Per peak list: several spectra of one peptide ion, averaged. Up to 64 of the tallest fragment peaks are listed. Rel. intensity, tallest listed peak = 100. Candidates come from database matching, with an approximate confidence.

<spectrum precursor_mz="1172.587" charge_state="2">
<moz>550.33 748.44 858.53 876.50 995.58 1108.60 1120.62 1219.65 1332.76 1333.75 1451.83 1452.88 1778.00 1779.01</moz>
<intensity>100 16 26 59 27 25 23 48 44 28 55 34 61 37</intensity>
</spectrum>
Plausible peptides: {"C(cam)VAVHPTQPFVISSSDDMLIK": "toss-up, 60%"}
Peak labels: 1778.00 y16, 876.50 b8-NH3, 1451.83 y13, 1219.65 b11-NH3, 1332.76 b12-NH3, 1779.01 y16 iso1, 1452.88 y13 iso1, 1333.75 b12-NH3 iso1, 995.58 y9, 1108.60 y10, 1120.62 b10-NH3, 748.44 b7-NH3

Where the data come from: Sample source (organism): Zea mays. Fragment ions were generated by HCD. Fragments were measured at unit resolution, so match them within 0.5 m/z.